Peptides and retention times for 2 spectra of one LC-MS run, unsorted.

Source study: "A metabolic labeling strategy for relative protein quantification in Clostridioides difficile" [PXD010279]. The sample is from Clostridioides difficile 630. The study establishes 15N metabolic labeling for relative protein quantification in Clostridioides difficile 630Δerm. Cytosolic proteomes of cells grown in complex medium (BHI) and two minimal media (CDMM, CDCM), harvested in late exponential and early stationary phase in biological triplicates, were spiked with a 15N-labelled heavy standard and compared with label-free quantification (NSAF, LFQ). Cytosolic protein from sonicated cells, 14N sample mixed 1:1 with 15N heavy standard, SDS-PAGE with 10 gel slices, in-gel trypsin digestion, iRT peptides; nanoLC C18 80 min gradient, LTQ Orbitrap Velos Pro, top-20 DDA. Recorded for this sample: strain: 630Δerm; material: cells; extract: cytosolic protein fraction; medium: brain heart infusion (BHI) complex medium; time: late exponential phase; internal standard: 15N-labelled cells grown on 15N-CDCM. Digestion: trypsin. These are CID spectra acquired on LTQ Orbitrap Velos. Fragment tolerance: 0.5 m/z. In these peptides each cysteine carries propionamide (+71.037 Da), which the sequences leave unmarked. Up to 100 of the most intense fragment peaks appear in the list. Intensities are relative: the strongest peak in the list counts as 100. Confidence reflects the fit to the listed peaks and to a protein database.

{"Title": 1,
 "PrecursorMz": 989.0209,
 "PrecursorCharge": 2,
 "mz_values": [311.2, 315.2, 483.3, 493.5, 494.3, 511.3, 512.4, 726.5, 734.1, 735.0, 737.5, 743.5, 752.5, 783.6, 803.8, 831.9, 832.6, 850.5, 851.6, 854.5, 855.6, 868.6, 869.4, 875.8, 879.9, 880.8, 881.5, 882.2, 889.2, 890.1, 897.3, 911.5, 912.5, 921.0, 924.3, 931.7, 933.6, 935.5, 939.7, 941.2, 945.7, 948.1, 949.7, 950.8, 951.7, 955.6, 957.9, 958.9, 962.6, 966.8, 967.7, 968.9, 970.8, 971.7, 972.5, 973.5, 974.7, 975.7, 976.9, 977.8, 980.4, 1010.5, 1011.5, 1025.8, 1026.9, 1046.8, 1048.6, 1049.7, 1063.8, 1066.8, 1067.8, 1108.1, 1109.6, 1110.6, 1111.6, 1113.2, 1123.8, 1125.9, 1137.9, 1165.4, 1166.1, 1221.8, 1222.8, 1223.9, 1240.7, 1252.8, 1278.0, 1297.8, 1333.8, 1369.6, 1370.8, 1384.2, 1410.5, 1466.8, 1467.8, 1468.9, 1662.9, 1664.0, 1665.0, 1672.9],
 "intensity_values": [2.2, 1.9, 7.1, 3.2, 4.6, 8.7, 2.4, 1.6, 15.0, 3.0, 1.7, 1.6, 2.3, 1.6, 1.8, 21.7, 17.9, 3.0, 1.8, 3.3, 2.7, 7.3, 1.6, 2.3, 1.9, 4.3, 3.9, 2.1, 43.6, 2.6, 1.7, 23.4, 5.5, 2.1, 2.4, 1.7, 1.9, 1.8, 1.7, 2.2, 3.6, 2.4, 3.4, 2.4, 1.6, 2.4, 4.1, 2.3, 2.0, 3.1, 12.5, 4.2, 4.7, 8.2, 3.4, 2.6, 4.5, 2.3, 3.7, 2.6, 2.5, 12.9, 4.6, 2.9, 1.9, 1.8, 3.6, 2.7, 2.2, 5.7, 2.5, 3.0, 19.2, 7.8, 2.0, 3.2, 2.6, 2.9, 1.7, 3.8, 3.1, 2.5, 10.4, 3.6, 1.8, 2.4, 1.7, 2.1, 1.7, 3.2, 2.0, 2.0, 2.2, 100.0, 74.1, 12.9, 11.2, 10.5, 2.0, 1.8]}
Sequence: SINPVPFIVVGQEYESAK
Match probability: 99%
Fragment annotation: 315.2 (b3) | 483.3 (a5) | 494.3 (b5-NH3) | 511.3 (b5) | 512.4 (b5 iso1) | 734.1 (y13(2+)) | 737.5 (b7-H2O) | 831.9 (y15(2+)) | 850.5 (b8-H2O) | 854.5 (y7) | 868.6 (b8) | 869.4 (b8 iso1) | 889.2 (y16(2+)) | 911.5 (y8) | 912.5 (y8 iso1) | 945.7 (y17(2+)) | 949.7 (b9-H2O) | 950.8 (b9-H2O iso1) | 967.7 (b9) | 1010.5 (y9) | 1011.5 (y9 iso1) | 1048.6 (b10-H2O) | 1066.8 (b10) | 1067.8 (b10 iso1) | 1109.6 (y10) | 1110.6 (y10 iso1) | 1123.8 (b11) | 1222.8 (y11) | 1223.9 (y11 iso1) | 1466.8 (y13) | 1467.8 (y13 iso1) | 1662.9 (y15) | 1664.0 (y15 iso1) | 1672.9 (b15)
tR = 70.5 min

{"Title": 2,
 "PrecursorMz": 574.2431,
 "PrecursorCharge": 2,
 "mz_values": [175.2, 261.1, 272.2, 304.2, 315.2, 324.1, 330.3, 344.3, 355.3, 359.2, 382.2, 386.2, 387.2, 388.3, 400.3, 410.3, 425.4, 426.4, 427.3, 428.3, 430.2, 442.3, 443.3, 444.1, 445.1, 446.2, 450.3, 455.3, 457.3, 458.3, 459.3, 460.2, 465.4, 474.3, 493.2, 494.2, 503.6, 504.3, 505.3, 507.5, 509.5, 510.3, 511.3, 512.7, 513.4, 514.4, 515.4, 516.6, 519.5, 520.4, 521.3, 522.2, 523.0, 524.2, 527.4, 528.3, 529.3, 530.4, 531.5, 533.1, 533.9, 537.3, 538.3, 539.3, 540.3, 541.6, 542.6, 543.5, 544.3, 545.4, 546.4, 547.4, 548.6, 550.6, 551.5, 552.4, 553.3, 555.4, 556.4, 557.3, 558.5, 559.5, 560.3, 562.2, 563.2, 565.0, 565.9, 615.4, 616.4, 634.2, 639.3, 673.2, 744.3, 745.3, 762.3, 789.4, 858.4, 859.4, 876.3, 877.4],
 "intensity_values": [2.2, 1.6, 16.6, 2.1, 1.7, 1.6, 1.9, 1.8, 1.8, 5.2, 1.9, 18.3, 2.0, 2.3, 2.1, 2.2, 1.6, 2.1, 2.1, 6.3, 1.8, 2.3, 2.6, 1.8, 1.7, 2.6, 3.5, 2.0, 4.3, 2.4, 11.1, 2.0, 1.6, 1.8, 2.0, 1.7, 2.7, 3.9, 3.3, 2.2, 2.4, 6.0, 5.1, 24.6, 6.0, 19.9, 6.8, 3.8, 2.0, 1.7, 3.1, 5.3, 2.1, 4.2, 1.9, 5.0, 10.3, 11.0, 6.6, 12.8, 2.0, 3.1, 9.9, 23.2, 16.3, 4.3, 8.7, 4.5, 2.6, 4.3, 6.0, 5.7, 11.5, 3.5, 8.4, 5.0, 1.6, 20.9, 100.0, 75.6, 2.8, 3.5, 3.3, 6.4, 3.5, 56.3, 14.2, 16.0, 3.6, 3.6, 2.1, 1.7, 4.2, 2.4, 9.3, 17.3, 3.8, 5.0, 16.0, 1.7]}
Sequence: DDQCTGANPR
Match probability: 99%
Fragment annotation: 175.2 (y1) | 272.2 (y2) | 359.2 (b3) | 386.2 (y3) | 387.2 (y3 iso1) | 457.3 (y4) | 459.3 (y8(2+)) | 514.4 (y5) | 515.4 (y5 iso1) | 533.1 (b4) | 533.9 (b4 iso1) | 565.0 (precursor-H2O(2+)) | 615.4 (y6) | 634.2 (b5) | 744.3 (b7-H2O) | 762.3 (b7) | 789.4 (y7) | 858.4 (b8-H2O) | 859.4 (b8-NH3) | 876.3 (b8) | 877.4 (b8 iso1)
tR = 13.9 min